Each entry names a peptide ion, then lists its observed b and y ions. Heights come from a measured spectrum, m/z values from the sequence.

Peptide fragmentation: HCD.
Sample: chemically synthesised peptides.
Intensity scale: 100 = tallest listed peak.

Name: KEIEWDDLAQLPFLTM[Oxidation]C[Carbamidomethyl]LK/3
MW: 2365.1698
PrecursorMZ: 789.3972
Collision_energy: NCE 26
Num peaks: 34
147.113 3 y1
258.145 1 b2
260.197 1 y2
371.229 3 b3
391.201 1 y6 2+
420.228 2 y3
458.706 2 b7 2+
464.735 1 y7 2+
500.271 4 b4
513.262 90 y8 2+
515.248 7 b8 2+
550.767 16 b9 2+
567.263 3 y4
569.804 13 y9 2+
614.796 19 b10 2+
633.833 1 y10 2+
668.311 11 y5
671.338 13 b11 2+
686.351 4 b5
719.864 1 b12 2+
781.395 9 y6
783.407 2 y13 2+
793.398 1 b13 2+
801.378 2 b6
900.464 1 b15 2+
916.405 9 b7
928.463 7 y7
1025.516 100 y8
1029.489 16 b8
1100.526 14 b9
1138.600 6 y9
1228.584 33 b10
1266.658 2 y10
1341.668 20 b11

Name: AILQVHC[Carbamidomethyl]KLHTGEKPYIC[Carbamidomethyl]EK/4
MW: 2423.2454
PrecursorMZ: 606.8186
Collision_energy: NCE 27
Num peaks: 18
147.113 6 y1
185.128 17 b2
298.213 2 b3
405.197 13 y6 2+
549.270 3 y4
588.292 13 y14 3+
600.837 4 b10 2+
612.800 6 y10 2+
633.978 9 y15 3+
667.001 15 y16 3+
679.872 3 b12 2+
709.687 17 y17 3+
747.382 100 y18 3+
785.077 7 y19 3+
808.440 5 b14 2+
809.386 11 y6
881.934 5 y14 2+
950.464 4 y15 2+

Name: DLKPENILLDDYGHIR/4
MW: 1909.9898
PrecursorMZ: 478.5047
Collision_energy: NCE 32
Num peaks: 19
175.119 29 y1
229.118 28 b2
241.645 5 y4 2+
288.203 21 y2
323.177 19 y5 2+
349.179 6 b6 2+
357.213 4 b3
380.690 24 y6 2+
425.262 16 y3
438.204 48 y7 2+
482.283 55 y4
494.746 51 y8 2+
551.288 7 y9 2+
645.347 56 y5
697.352 61 b6
760.374 51 y6
810.436 30 b7
875.401 100 y7
988.485 12 y8

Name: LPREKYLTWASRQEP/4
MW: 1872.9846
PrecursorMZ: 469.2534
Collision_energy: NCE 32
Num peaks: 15
116.071 100 y1
211.144 6 b2
394.227 17 b6 2+
450.769 14 b7 2+
496.288 6 b4
501.293 23 b8 2+
529.273 7 y4
544.280 22 y9 2+
586.981 10 b14 3+
594.332 12 b9 2+
616.305 51 y5
624.383 14 b5
687.342 23 y6
787.446 14 b6
900.530 8 b7

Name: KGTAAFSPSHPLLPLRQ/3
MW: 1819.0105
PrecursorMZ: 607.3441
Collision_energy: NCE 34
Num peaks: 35
147.076 8 y1
186.124 8 b2
257.161 3 y4 2+
287.171 1 b3
303.178 3 y2
313.703 1 y5 2+
358.208 3 b4
416.262 1 y3
418.771 17 y7 2+
429.246 5 b5
487.301 6 y8 2+
492.749 11 b10 2+
513.314 59 y4
541.275 3 b11 2+
576.314 6 b6
579.343 9 y10 2+
597.817 6 b12 2+
622.859 6 y11 2+
626.398 32 y5
654.359 4 b13 2+
663.346 12 b7
696.393 5 y12 2+
731.912 6 y13 2+
739.482 19 y6
760.399 2 b8
767.430 5 y14 2+
817.954 4 y15 2+
836.535 100 y7
846.465 7 y16 2+
847.431 26 b9
984.490 14 b10
1060.626 2 y9
1157.679 7 y10
1244.711 3 y11
1391.779 1 y12

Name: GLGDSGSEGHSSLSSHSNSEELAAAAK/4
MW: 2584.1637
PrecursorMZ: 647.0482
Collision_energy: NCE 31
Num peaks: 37
147.113 6 y1
171.113 27 b2
218.150 8 y2
228.134 6 b3
289.187 6 y3
343.161 3 b4
360.224 4 y4
430.193 1 b5
431.261 3 y5
544.345 3 y6
609.294 1 y18 3+
614.302 5 y12 2+
628.301 2 y19 3+
657.818 2 y13 2+
671.315 2 y20 3+
673.388 3 y7
700.326 6 y21 3+
701.334 6 y14 2+
719.333 16 y22 3+
748.344 31 y23 3+
757.876 1 y15 2+
786.686 14 y24 3+
801.392 4 y16 2+
802.430 3 y8
805.693 100 y25 3+
844.908 9 y17 2+
889.463 4 y9
913.437 4 y18 2+
941.948 9 y19 2+
984.402 1 b11
1003.505 6 y10
1006.469 3 y20 2+
1049.985 2 y21 2+
1078.496 2 y22 2+
1090.537 9 y11
1122.012 1 y23 2+
1227.596 1 y12

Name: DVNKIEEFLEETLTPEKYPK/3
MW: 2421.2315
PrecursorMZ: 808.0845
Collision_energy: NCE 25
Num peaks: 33
147.113 10 y1
215.103 22 b2
244.166 62 y2
329.146 21 b3
381.213 16 y6 2+
407.229 14 y3
431.737 11 y7 2+
457.241 19 b4
535.324 19 y4
538.803 20 y9 2+
570.325 30 b5
603.324 24 y10 2+
609.306 20 b10 2+
667.846 11 y11 2+
673.827 24 b11 2+
699.367 22 b6
724.351 39 b12 2+
761.419 100 y6
828.410 21 b7
831.417 27 b14 2+
862.443 98 y14 2+
862.467 98 y7
926.964 45 y15 2+
975.478 46 b8
983.506 86 y16 2+
1047.554 22 y17 2+
1076.599 23 y9
1088.562 18 b9
1090.044 42 b18 2+
1104.575 19 y18 2+
1217.605 15 b10
1346.647 16 b11
1447.695 13 b12

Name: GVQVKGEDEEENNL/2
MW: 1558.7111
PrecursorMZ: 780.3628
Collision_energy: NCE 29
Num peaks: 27
132.102 4 y1
157.097 30 b2
246.145 34 y2
285.156 100 b3
360.188 17 y3
384.224 38 b4
471.730 3 b9 2+
489.230 5 y4
512.319 8 b5
536.251 11 b10 2+
569.341 6 b6
600.773 11 b11 2+
618.273 3 y5
657.794 11 b12 2+
698.383 25 b7
702.318 2 y12 2+
714.815 23 b13 2+
813.410 25 b8
942.453 27 b9
1048.406 3 y9
1071.495 44 b10
1176.501 13 y10
1200.538 43 b11
1275.570 9 y11
1314.581 29 b12
1403.629 3 y12
1428.624 3 b13

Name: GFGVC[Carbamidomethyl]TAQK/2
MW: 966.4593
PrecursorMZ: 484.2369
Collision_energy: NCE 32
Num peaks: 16
147.113 12 y1
205.097 40 b2
262.119 36 b3
275.171 14 y2
304.147 7 y5 2+
346.208 17 y3
353.681 3 y6 2+
361.187 2 b4
382.192 1 y7 2+
447.256 19 y4
455.726 3 y8 2+
521.218 1 b5
607.287 79 y5
693.302 1 b7
706.355 13 y6
763.377 100 y7

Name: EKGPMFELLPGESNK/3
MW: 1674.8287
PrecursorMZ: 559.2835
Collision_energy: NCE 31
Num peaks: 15
147.113 15 y1
258.145 3 b2
261.156 4 y2
316.156 47 y6 2+
348.188 5 y3
410.189 3 b7 2+
477.230 3 y4
534.252 13 y5
631.305 100 y6
690.328 3 b6
744.389 8 y7
819.371 15 b7
857.473 4 y8
932.455 17 b8
1045.539 3 b9

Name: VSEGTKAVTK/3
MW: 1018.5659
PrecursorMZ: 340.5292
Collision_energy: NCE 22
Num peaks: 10
147.113 8 y1
187.108 5 b2
248.160 4 y2
347.229 1 y3
352.719 9 y7 2+
417.240 11 y8 2+
460.756 100 y9 2+
546.361 1 y5
673.352 2 b7
704.430 10 y7

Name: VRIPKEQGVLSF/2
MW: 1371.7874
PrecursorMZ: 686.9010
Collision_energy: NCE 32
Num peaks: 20
166.086 73 y1
253.118 100 y2
256.177 66 b2
362.229 14 b6 2+
366.202 19 y3
369.261 87 b3
426.259 10 b7 2+
454.769 21 b8 2+
465.271 6 y4
466.314 11 b4
504.303 87 b9 2+
560.846 59 b10 2+
594.409 50 b5
604.362 31 b11 2+
723.451 41 b6
851.510 42 b7
908.531 38 b8
1004.541 12 y9
1007.600 71 b9
1120.684 29 b10

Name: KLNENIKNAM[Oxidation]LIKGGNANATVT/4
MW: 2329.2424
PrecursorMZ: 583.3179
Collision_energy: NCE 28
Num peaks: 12
120.066 100 y1
219.134 30 y2
242.186 7 b2
513.291 9 b9 2+
609.337 28 b17 3+
643.350 21 b11 2+
647.351 43 b18 3+
671.030 38 b19 3+
699.892 32 b12 2+
704.713 39 b20 3+
737.735 11 b21 3+
1056.565 10 b20 2+

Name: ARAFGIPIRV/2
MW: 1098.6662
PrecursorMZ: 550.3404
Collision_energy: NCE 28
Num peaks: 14
118.086 30 y1
228.146 24 b2
274.187 5 y2
299.183 5 b3
357.208 11 b7 2+
484.324 54 y4
491.801 87 b9 2+
514.822 7 y9 2+
597.408 9 y5
616.357 86 b6
654.430 28 y6
801.498 26 y7
826.493 32 b8
872.535 100 y8